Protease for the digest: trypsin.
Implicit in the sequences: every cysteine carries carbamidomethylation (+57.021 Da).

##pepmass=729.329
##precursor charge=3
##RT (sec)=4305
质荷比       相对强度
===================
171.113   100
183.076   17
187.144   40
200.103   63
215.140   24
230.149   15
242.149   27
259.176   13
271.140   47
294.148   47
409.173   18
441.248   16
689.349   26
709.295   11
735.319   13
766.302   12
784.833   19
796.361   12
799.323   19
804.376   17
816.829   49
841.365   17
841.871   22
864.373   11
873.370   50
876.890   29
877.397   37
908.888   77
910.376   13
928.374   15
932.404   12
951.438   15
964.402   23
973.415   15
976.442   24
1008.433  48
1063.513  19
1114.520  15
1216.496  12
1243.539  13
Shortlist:
1) AVAQAITDEACKEAGFDDM(+15.99)K 0.99
Mods: oxidation on M19
Chemical formula: C90H144N24O35S2
Calculated mass: 2184.9667 Da
Matched intensity: 77%
Precursor neutral mass: 2184.965 Da
Residues whose order the peaks leave open: A1-V2, D8-A10, C11-K12, A14-D17, M19-K20
Peak identities:
171.11 b2
908.89 y16^2+
200.10 internal-AQ
873.37 y15^2+
816.83 y14^2+
1008.43 y18^2+
294.15 y2
271.14 internal-AQA
187.14 internal-IT-CO
877.40 y16-CH4SO^2+ isotope
876.89 y16-CH4SO^2+
242.15 b3
215.14 internal-IT
976.44 y18-CH4SO^2+
964.40 y17-NH3^2+
799.32 y7
784.83 y14-CH4SO^2+
409.17 y3
441.25 b5
230.15 y2-CH4SO
928.37 y8
1216.50 y10
766.30 y13^2+
864.37 y15-H2O^2+